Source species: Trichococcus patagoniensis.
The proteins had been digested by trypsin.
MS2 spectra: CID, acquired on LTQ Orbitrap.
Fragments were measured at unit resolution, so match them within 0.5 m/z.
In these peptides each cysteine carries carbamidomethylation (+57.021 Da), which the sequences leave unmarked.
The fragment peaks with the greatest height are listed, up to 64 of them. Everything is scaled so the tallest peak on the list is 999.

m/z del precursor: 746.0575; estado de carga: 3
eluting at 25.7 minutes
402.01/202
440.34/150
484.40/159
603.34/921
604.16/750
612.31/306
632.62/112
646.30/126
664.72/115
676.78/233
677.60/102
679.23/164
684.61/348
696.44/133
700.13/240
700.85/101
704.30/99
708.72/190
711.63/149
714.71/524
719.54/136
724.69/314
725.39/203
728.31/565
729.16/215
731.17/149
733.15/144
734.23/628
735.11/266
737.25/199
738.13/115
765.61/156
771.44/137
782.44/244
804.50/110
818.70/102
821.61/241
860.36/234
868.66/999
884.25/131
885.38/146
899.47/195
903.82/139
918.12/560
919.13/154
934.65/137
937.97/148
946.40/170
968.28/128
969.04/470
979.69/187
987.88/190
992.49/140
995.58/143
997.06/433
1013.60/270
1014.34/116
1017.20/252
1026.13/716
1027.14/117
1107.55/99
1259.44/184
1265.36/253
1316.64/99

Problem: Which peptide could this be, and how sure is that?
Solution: NADTVTADGKHIELAANIGTPK
Probability: 0.99

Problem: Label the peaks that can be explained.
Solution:
ion	m/z
y4 or b4	402.01
b12-H2O(2+)	603.34
y12(2+)	632.62
b13(2+)	676.78
y20(3+)	684.61
y13(2+)	696.44
y7	700.13
y14(2+)	724.69
b14(2+)	733.15
y8	771.44
y15(2+)	782.44
b16(2+)	804.50
y17(2+)	868.66
y9	884.25
y18(2+) or b18(2+)	918.12
b19(2+)	946.40
y19(2+)	968.28
b20(2+)	997.06
y10	1013.60
y20(2+)	1026.13

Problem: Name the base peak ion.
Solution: What appears at m/z 868.66 is y17(2+), namely the last 17 residues (TADGKHIELAANIGTPK), charge 2+.

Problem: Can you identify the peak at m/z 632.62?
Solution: That peak, m/z 632.62, is y12(2+): the last 12 residues (HIELAANIGTPK), charge 2+.

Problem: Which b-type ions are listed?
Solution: b13, b14, b16, b19 and b20.